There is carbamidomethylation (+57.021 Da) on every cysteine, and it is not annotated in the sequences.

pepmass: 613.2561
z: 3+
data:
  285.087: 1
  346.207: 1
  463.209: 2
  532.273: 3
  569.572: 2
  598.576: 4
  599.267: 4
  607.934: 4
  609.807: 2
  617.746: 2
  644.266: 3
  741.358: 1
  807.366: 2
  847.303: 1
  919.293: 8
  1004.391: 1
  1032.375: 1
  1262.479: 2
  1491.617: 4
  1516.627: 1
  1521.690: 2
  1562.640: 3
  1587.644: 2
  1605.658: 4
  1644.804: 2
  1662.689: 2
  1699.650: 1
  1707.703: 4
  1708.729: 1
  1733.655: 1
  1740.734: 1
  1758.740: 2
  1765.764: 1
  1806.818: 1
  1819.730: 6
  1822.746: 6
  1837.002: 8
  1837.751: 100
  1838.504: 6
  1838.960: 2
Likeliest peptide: MTNGFSGADLTEICQR with a calcium ion in place of two protons (+37.947 Da); the site is not settled
ID confidence: 40%
Neutral mass: 1836.746 Da
Explained peaks: 1837.751: p, 919.293: b9, 1605.658: y14, 1491.617: y13, 644.266: y11²⁺, 1587.644: y14-H2O, 463.209: y3, 1262.479: b12, 569.572: y15³⁺, 1032.375: b10

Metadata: Organism(s): Homo sapiens. The study asks how hypoxia promotes glycolysis beyond HIF-1-driven transcription of glycolytic enzymes. Rate-limiting glycolytic enzymes were immunoprecipitated from Caco-2 intestinal epithelial cells kept in normoxia or hypoxia (1% O2), and their interactomes were analysed by mass spectrometry. The sample: strain: Caco-2; material: cells. The enzyme used for digestion was trypsin. Spectrometer: Q Exactive. These are deconvoluted peaks, so an ion of higher charge, the precursor included, can appear at its 1+ m/z.